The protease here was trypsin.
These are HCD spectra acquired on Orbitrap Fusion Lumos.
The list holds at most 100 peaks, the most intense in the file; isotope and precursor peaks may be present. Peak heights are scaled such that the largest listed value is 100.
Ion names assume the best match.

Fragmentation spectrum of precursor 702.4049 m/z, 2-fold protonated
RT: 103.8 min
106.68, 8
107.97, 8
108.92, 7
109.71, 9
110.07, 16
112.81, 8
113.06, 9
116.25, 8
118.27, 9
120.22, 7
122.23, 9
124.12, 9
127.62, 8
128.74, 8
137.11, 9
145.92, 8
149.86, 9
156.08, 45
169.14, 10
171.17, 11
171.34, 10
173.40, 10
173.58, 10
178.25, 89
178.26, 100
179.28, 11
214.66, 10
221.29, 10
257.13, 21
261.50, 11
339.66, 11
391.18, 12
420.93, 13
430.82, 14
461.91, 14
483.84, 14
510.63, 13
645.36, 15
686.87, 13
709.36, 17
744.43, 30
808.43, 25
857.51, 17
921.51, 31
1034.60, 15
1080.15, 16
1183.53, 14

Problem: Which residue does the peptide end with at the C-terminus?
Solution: Residue: histidine (H).

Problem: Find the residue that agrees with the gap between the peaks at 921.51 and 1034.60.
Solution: A difference of 113.09 is observed; it matches leucine or isoleucine (L/I), residue mass 113.08.

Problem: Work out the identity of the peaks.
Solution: H immonium (110.07), y1 (156.08), y2 (257.13), b4-CH4SO (645.36), b4 (709.36), b5-CH4SO (744.43), b5 (808.43), b6-CH4SO (857.51), b6 (921.51), b7 (1034.60)

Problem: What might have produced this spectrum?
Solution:
  (+229.16)-FNM(+15.99)AVLLITH 99%

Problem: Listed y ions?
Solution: y1 and y2.